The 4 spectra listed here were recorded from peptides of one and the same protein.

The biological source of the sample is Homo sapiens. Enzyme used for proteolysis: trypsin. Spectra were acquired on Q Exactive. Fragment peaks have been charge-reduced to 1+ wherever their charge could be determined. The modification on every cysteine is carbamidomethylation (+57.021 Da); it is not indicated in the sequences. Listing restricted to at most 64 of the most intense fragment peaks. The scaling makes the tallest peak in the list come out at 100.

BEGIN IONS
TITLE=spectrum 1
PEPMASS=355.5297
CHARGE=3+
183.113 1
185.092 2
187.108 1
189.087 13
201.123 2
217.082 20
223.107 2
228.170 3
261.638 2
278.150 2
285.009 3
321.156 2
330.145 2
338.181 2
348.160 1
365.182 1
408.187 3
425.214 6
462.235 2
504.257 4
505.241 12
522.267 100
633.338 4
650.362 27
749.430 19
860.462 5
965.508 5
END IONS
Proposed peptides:
  VSEVKPSYR	99%
Assignments:
m/z 522.267: y4
m/z 650.362: y5
m/z 217.082: internal SE
m/z 749.430: y6
m/z 189.087: internal SE-CO
m/z 505.241: y4-NH3
m/z 425.214: y3
m/z 965.508: y8
m/z 860.462: y7-H2O
m/z 633.338: y5-NH3
m/z 504.257: y4-H2O
m/z 228.170: internal VK
m/z 408.187: y3-NH3
m/z 321.156: y2-NH3
m/z 338.181: y2
m/z 261.638: y4++
m/z 185.092: internal PS
m/z 187.108: b2

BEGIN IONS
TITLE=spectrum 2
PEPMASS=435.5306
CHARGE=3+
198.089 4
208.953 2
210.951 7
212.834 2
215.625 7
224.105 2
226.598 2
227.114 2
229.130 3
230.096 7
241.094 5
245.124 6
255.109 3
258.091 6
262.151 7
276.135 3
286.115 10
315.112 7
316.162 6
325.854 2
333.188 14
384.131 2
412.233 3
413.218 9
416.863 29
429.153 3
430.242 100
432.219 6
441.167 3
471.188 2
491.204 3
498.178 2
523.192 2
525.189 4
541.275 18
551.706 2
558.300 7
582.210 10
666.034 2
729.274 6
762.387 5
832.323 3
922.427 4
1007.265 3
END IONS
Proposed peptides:
  GGGGGPCGFQPASR	99%
Assignments:
m/z 430.242: y4
m/z 541.275: y5-NH3
m/z 333.188: y3
m/z 286.115: b5
m/z 582.210: b8-H2O
m/z 413.218: y4-NH3
m/z 558.300: y5
m/z 315.112: internal GPC
m/z 230.096: internal PC-CO
m/z 262.151: y2
m/z 215.625: y4++
m/z 258.091: internal PC
m/z 245.124: y2-NH3
m/z 316.162: y3-NH3
m/z 729.274: b9-H2O
m/z 762.387: y7
m/z 525.189: b7-H2O
m/z 922.427: y8
m/z 276.135: internal FQ
m/z 412.233: y4-H2O

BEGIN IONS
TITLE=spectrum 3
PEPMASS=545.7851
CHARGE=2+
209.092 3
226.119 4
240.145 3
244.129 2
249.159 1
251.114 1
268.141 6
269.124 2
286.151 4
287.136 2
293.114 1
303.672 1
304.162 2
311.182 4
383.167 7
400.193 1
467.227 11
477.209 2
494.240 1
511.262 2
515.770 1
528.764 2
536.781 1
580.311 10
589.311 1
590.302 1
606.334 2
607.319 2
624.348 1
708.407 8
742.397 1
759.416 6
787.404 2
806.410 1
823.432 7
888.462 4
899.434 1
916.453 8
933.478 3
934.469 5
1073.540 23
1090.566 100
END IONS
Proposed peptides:
  (pyro)-QRDKLYER	99%
Assignments:
m/z 1090.566: prec
m/z 467.227: y3
m/z 580.311: y4
m/z 916.453: b7
m/z 708.407: y5
m/z 383.167: b3
m/z 823.432: y6
m/z 759.416: a6
m/z 268.141: b2
m/z 888.462: a7
m/z 286.151: y2-H2O
m/z 240.145: a2
m/z 304.162: y2
m/z 511.262: b4
m/z 607.319: b5-NH3
m/z 606.334: b5-H2O
m/z 287.136: y2-NH3
m/z 787.404: b6
m/z 806.410: y6-NH3
m/z 251.114: b2-NH3
m/z 536.781: prec-H2O++
m/z 494.240: b4-NH3
m/z 624.348: b5
m/z 899.434: b7-NH3
m/z 303.672: b5-H2O++

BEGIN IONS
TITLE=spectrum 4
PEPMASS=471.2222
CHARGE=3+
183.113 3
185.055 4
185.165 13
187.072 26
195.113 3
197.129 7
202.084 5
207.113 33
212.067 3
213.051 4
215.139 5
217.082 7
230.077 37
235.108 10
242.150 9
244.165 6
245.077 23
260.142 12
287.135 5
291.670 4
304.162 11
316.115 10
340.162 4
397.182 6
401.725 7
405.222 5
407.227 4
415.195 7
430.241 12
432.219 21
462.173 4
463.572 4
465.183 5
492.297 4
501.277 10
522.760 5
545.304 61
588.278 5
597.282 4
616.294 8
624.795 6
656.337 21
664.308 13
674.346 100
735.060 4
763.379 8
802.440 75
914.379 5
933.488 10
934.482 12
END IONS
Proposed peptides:
  YADEMKEIQER	99%
Assignments:
m/z 674.346: y5
m/z 802.440: y6
m/z 545.304: y4
m/z 207.113: a2
m/z 187.072: internal AD
m/z 245.077: internal DE
m/z 656.337: y5-H2O
m/z 432.219: y3
m/z 260.142: internal MK
m/z 304.162: y2
m/z 235.108: b2
m/z 933.488: y7
m/z 316.115: internal ADE
m/z 242.150: internal IQ
m/z 401.725: y6++
m/z 415.195: y3-NH3
m/z 217.082: internal DE-CO
m/z 624.795: y10++
m/z 522.760: y8-H2O++
m/z 287.135: y2-NH3

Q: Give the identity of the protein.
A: Transcriptional regulator protein Pur-beta (PURB, Q96QR8).

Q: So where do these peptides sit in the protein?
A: GGGGGPCGFQPASR (11-24), VSEVKPSYR (247-255), YADEMKEIQER (275-285), QRDKLYER (286-293).

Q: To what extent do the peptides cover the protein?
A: 42 of 312 amino acid residues (13%).